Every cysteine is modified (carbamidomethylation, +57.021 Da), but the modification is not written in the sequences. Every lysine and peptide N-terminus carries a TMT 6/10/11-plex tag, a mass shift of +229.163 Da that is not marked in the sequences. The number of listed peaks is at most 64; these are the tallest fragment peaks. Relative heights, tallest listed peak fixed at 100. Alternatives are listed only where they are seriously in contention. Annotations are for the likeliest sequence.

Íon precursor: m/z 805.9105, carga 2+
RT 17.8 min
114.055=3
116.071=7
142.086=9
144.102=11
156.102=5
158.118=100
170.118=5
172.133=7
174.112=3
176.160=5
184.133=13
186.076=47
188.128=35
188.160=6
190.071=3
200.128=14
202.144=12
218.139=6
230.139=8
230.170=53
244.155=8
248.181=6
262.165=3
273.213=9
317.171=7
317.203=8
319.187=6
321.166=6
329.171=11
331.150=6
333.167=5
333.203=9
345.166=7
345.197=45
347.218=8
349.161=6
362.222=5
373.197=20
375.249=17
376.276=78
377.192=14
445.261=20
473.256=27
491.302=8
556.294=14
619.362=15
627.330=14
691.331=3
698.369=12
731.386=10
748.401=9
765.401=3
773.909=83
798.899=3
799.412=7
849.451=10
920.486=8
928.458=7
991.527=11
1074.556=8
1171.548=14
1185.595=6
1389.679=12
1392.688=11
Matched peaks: {"376.276": "y(1) +K", "491.302": "y(2) +D", "619.362": "y(3) +Q", "748.401": "y(4) +E", "849.451": "y(5) +T", "920.486": "y(6) +A", "991.527": "y(7) +A", "345.197": "b(1) +D", "473.256": "b(2) +Q", "691.331": "b(4) +M[+15.9949]A", "1074.556": "y(8)-CH4SO", "556.294": "b(3)-CH4SO", "627.330": "b(4)-CH4SO", "698.369": "b(5)-CH4SO", "799.412": "b(6)-CH4SO", "928.458": "b(7)-CH4SO", "1171.548": "b(9)-CH4SO", "317.203": "a(1)", "445.261": "a(2)", "773.909": "prec-CH4SO++", "230.170": "cleaved tag"}
Possible peptides:
1. DQM[+15.9949]AATEQDK (99%)
Mods: oxidation on M3; Calculated monoisotopic mass: 1609.8023 Da; Mass error: +2.6 ppm; Bonds covered: 9 of 9; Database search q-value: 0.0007; From protein: Sarcoplasmic/endoplasmic reticulum calcium ATPase 1 (Atp2a1, Q8R429); Residues: 237-246; Order not shown by the fragments: none

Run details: Origin (species): Mus musculus. Recorded for this sample: strain: C57BL/6 background; material: tibialis anterior muscle; health: mixed: healthy and Duchenne muscular dystrophy models; multiplexed genotypes: wild type, mdx, mdx52 (3 mice each); fraction: IEF fraction 17. Proteolysis: trypsin. Fragmentation was carried out by HCD, with Q Exactive as the instrument.